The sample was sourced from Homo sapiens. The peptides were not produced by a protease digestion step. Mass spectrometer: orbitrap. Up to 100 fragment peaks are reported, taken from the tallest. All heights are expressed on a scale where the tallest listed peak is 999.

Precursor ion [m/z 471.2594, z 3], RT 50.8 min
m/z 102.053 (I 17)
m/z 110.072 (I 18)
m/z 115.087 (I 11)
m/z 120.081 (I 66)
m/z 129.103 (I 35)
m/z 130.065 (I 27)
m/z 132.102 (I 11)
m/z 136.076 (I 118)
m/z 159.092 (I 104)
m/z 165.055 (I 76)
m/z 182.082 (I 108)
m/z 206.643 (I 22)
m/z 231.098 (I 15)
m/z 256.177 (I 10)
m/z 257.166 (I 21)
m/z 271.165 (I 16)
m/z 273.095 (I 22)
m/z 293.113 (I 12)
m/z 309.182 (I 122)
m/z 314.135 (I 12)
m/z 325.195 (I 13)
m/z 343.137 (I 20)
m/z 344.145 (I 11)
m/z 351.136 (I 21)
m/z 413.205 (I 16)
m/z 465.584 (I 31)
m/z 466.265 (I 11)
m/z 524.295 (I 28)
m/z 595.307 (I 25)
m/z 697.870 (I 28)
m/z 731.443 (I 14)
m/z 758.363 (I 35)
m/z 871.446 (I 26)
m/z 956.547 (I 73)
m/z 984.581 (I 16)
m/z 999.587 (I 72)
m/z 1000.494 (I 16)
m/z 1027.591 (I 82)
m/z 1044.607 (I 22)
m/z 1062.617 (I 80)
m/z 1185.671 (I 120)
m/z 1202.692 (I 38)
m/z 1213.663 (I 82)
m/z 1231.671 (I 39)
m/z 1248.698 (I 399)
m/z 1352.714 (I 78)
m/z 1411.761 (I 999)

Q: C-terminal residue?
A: That is tyrosine (Y).

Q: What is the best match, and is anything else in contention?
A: RVRELYRAWY (very high)

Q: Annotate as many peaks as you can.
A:
136.076	imm. Y
159.092	imm. W
182.082	y1
206.643	b3++
256.177	b2
271.165	b4++
465.584	precursor-NH3+++
524.295	b4-NH3
758.363	y5
871.446	y6
956.547	b7-NH3
1000.494	y7
1027.591	b8-NH3
1044.607	b8
1213.663	b9-NH3
1411.761	precursor

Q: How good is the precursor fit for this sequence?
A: Since the calculated m/z is 471.2580, the error works out to +3.1 ppm.

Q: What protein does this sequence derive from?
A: NADH dehydrogenase [ubiquinone] 1 alpha subcomplex subunit 6 (NDUFA6, P56556), residues 31 to 40.

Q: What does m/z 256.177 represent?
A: Ion: b2. m/z: 256.177. Corresponds to the first 2 residues (RV), charge 1+.